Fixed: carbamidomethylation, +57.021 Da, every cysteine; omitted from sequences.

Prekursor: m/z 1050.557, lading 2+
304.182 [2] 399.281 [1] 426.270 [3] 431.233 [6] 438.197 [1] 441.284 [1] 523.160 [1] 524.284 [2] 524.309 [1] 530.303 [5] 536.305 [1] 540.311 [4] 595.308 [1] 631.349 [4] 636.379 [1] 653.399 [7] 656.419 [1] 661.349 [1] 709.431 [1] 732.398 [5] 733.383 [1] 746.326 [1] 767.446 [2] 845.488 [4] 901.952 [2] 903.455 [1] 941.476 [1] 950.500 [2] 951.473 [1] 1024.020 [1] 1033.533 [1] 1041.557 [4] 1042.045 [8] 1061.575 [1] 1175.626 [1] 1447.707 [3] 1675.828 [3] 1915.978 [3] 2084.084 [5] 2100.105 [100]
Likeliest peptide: IALQNLNGTNSELTTVQQR, firm, 99%
Modifications: none | Calculated monoisotopic mass: 2099.0971 Da | Explained intensity: 82% | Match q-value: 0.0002 | Protein: Flagellin FljK (fljK, P18913) | Residues: 14-32 | Organism: Caulobacter vibrioides | Residues whose order the peaks leave open: I1-A2, G8-E12, Q17-R19
Labelled peaks: prec 2100.105; prec-NH3++ 1042.045; b6 653.399; y3 431.233; y6 732.398; y4 530.303; y5 631.349; prec-H2O++ 1041.557; y7 845.488; b5 540.311; y13 1447.707; b4 426.270; y17 1915.978; b7 767.446; y16++ 901.952; b6-NH3 636.379

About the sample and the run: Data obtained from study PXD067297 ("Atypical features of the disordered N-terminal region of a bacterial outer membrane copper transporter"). Organism of origin: Caulobacter vibrioides NA1000. Recorded for this sample: strain: NA1000; medium: PYE. The sample was digested using trypsin. Recorded on timsTOF Pro.